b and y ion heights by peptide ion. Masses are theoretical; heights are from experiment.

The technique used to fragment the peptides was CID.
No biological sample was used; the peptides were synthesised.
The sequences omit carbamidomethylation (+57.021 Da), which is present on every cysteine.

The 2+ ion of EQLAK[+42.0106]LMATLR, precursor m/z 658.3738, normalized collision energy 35
258.108	5	b2+
288.203	13	y2+
352.710	24	y6++
371.193	4	b3+
389.251	48	y3+
437.763	1	y7++
442.230	6	b4+
460.288	63	y4+
473.281	4	y8++
529.823	15	y9++
591.328	69	y5+
593.852	68	y10++
612.335	10	b5+
704.412	100	y6+
725.419	9	b6+
856.460	14	b7+
874.518	41	y7+
927.497	14	b8+
945.555	27	y8+
1028.544	4	b9+
1058.639	20	y9+
1141.629	2	b10+

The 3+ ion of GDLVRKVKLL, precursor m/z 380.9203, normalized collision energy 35
132.102	2	y1+
173.056	5	b2+
245.186	2	y2+
286.140	2	b3+
384.740	1	b7++
428.311	43	y7++
448.787	4	b8++
472.349	3	y4+
484.853	100	y8++
505.329	11	b9++
542.366	4	y9++
600.444	1	y5+

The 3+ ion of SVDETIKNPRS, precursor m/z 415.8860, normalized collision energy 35
187.108	26	b2+
301.174	1	y5++
302.135	2	b3+
359.204	3	y3+
387.206	3	b7++
408.240	2	y7++
472.762	7	y8++
473.247	7	y4+
530.275	100	y9++
579.809	14	y10++

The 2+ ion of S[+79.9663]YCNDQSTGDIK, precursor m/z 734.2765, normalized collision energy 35
260.197	42	y2+
310.666	4	y6++
331.069	9	b2+
375.224	23	y3+
432.245	42	y4+
489.230	5	y9++
491.100	31	b3+
533.293	41	y5+
569.246	100	y10++
605.143	25	b4+
620.325	99	y6+
650.777	89	y11++
720.169	17	b5+
748.384	29	y7+
848.228	16	b6+
863.411	31	y8+
935.260	6	b7+
977.453	88	y9+
1036.308	21	b8+
1093.329	4	b9+
1137.484	31	y10+
1208.356	29	b10+
1321.440	16	b11+

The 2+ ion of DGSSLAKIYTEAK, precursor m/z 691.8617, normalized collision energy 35
218.150	10	y2+
260.088	2	b3+
347.193	3	y3+
386.714	1	b8++
426.745	1	y7++
448.240	8	y4+
460.204	2	b5+
462.263	1	y8++
468.245	2	b9++
518.805	3	y9++
531.241	5	b6+
562.322	12	y10++
583.290	2	b11++
605.838	10	y11++
611.304	21	y5+
634.348	100	y12++
659.336	9	b7+
724.388	35	y6+
772.420	15	b8+
852.483	32	y7+
923.520	43	y8+
935.483	10	b9+
1036.531	14	b10+
1123.636	4	y10+
1165.573	25	b11+
1236.611	10	b12+

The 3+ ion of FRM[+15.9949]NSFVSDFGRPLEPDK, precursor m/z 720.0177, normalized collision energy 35
359.193	20	y3+
529.785	33	y9++
587.299	4	y10++
630.815	4	y11++
652.287	4	b5+
680.349	4	y12++
730.841	7	b12++
797.399	2	y14++
799.356	7	b6+
835.909	11	b14++
854.473	7	y7+
898.424	4	b7+
900.430	100	b15++
911.495	7	y8+
927.938	4	y16++
948.957	4	b16++
1006.470	41	b17++
1100.483	15	b9+
1260.622	2	y11+

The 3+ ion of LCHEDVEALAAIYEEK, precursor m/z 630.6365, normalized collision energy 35
276.155	5	y2+
284.634	1	y4++
341.176	1	y5++
376.695	2	y6++
405.198	18	y3+
411.181	2	b3+
412.213	7	y7++
442.184	3	b7++
468.755	7	y8++
477.703	21	b8++
504.274	3	y9++
534.245	69	b9++
540.224	3	b4+
568.261	51	y4+
569.763	77	b10++
605.282	100	b11++
618.330	23	y11++
655.250	1	b5+
661.824	61	b12++
681.345	47	y5+
740.364	3	y13++
743.356	39	b13++
752.383	70	y6+
754.319	6	b6+
807.877	16	b14++
808.894	4	y14++
823.420	49	y7+
872.398	14	b15++
883.361	4	b7+
936.504	7	y8+
954.399	12	b8+
1007.541	2	y9+
1067.483	4	b9+
1138.520	1	b10+
1209.557	2	b11+

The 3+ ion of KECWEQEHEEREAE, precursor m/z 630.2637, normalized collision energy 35
258.145	2	b2+
418.175	2	b3+
450.196	28	y7++
504.241	12	y4+
514.718	3	y8++
564.232	17	b8++
578.747	6	y9++
604.255	3	b4+
633.284	5	y5+
643.268	5	y10++
693.275	3	b10++
733.297	9	b5+
736.308	20	y11++
762.326	39	y6+
771.326	7	b11++
816.323	69	y12++
835.847	3	b12++
861.356	5	b6+
871.365	39	b13++
880.844	100	y13++
899.385	21	y7+
990.399	10	b7+
1028.428	5	y8+
1156.487	3	y9+
1285.529	2	y10+

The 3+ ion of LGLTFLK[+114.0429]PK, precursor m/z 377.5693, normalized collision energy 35
147.113	3	y1+
171.113	5	b2+
243.655	21	y3++
244.166	100	y2+
284.197	2	b3+
300.197	17	y4++
385.245	10	b4+
424.255	8	y6++
444.271	41	b7++
480.797	19	y7++
486.303	51	y3+
492.797	2	b8++
509.308	37	y8++
532.313	34	b5+
599.388	10	y4+
645.397	13	b6+
746.456	2	y5+

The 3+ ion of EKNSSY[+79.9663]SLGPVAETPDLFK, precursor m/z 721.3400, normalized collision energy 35
230.114	1	b4++
258.145	2	b2+
261.650	12	y4++
294.181	7	y2+
310.176	2	y5++
360.700	2	y6++
372.188	4	b3+
395.144	3	b6++
407.265	6	y3+
425.221	3	y7++
438.660	5	b7++
459.220	4	b4+
495.202	6	b8++
510.274	5	y9++
522.292	8	y4+
523.713	11	b9++
546.252	4	b5+
558.800	69	y10++
572.240	7	b10++
587.311	44	y11++
619.345	34	y5+
621.774	30	b11++
643.853	18	y12++
657.292	55	b12++
687.369	18	y13++
772.337	31	b14++
789.281	6	b6+
808.884	7	y14++
820.864	100	b15++
849.435	61	y7+
852.400	6	y15++
876.313	6	b7+
878.377	10	b16++
895.916	8	y16++
920.472	49	y8+
934.919	11	b17++
952.938	7	y17++
989.398	21	b8+
1008.454	23	b18++
1016.985	21	y18++
1019.541	5	y9+
1046.419	26	b9+
1116.594	13	y10+
1143.472	2	b10+
1173.615	7	y11+
1242.540	5	b11+
1313.577	3	b12+

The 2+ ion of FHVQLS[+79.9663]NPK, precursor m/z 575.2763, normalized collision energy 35
244.166	14	y2+
256.634	10	b4++
285.135	100	b2+
313.176	2	b5++
358.208	13	y3+
384.203	58	b3+
396.676	6	b6++
433.213	2	y7++
453.697	8	b7++
502.223	21	b8++
512.262	27	b4+
525.207	85	y4+
625.346	26	b5+
638.291	9	y5+
766.349	5	y6+
792.344	3	b6+
865.418	72	y7+
906.387	8	b7+
1002.477	2	y8+
1003.440	3	b8+